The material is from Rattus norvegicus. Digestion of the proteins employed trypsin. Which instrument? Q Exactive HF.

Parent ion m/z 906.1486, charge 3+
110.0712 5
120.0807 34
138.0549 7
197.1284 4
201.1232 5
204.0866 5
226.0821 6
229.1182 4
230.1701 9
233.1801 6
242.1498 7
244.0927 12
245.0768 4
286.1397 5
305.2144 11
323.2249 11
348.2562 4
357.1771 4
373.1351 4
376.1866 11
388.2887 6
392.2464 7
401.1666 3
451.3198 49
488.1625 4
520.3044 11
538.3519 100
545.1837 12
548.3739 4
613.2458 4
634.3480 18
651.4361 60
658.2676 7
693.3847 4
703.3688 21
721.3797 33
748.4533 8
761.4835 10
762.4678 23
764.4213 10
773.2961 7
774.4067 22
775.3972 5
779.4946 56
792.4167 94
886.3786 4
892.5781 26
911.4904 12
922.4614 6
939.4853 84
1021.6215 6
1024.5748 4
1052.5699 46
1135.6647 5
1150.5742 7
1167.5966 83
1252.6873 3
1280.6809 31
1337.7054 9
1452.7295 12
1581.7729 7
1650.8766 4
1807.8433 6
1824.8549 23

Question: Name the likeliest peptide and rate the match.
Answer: [TMTpro]-SQNSAFLDLGDENEIQLSK[TMTpro]
Conf.: 99%
Next best: none in contention

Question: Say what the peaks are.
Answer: 451.3198: y1 | 538.3519: y2 | 651.4361: y3 | 779.4946: y4 | 892.5781: y5 | 1021.6215: y6 | 1135.6647: y7 | 392.2464: b1 | 520.3044: b2 | 634.3480: b3 | 721.3797: b4 | 792.4167: b5 | 939.4853: b6 | 1052.5699: b7 | 1167.5966: b8 | 1280.6809: b9 | 1337.7054: b10 | 1452.7295: b11 | 1581.7729: b12 | 1824.8549: b14 | 761.4835: y4-H2O | 762.4678: y4-NH3 | 703.3688: b4-H2O | 774.4067: b5-H2O | 775.3972: b5-NH3 | 922.4614: b6-NH3 | 1150.5742: b8-NH3 | 1807.8433: b14-NH3 | 693.3847: a4 | 764.4213: a5 | 911.4904: a6 | 1024.5748: a7 | 1252.6873: a9 | 201.1232: int. LS | 226.0821: int. EN-H2O | 229.1182: int. LD | 242.1498: int. IQ | 244.0927: int. EN | 245.0768: int. DE | 286.1397: int. DLG | 357.1771: int. NEI | 373.1351: int. ENE | 376.1866: int. FLD | 401.1666: int. DLGD | 488.1625: int. DENE | 120.0807: imm. F | 305.2144: cleaved tag